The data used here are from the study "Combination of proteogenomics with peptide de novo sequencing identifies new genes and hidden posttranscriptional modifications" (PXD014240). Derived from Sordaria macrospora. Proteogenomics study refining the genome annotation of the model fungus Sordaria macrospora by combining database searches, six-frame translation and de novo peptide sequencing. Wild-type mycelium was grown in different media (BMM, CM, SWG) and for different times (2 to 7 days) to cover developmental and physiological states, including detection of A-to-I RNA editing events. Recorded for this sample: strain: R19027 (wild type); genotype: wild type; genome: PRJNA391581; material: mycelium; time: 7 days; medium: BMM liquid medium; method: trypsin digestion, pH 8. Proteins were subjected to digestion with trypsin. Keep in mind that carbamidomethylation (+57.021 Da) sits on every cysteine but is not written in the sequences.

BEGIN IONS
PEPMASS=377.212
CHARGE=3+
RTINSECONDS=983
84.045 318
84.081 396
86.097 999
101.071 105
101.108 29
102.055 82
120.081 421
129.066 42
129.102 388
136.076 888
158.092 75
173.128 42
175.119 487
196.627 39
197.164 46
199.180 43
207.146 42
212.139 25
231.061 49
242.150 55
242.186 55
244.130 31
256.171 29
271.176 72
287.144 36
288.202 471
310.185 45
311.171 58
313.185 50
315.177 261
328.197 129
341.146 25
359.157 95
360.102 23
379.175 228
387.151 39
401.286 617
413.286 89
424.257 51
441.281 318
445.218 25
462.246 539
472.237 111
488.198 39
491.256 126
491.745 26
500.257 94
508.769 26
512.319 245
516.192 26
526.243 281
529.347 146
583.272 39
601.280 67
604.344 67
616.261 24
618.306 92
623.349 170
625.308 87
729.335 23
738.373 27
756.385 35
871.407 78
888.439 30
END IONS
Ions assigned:
y1 +R: 175.119
y2 +I: 288.202
y3 +L: 401.286
y4 +Q: 529.347
y7 +DDE: 888.439
y8 2+ +K: 508.769
b2 +LK: 242.186
b4 +DD: 472.237
b5 +E: 601.280
b6 +Q: 729.335
y1-NH3: 158.092
y2-NH3: 271.176
y4-NH3: 512.319
y6-NH3: 756.385
y7-NH3: 871.407
y8-NH3 2+: 500.257
b5-H2O: 583.272
int(KDD): 359.157
int(DDE): 360.102
int(KDDE): 488.198
imm. E-H2O: 84.045
imm. K-NH3: 84.081
imm. L/I: 86.097
imm. Q: 101.071
imm. K: 101.108
imm. E: 102.055
Best hit: LKDDEQLIR (99%)
Formula: C48H84N14O17
Explained intensity: 49%
Bond coverage: 7 of 8
Protein: BTB domain-containing protein (SMACR_02907, A0A8S8ZYY8)
Residues: 12-20
Neutral mass: 1128.614 Da
Probable second peptide in the scan: KAQIYFGM[+15.9949]R, charge 3, m/z 377.20; its peaks: b3 328.197, y3 379.175, b4 441.281, y4 526.243, b5 604.344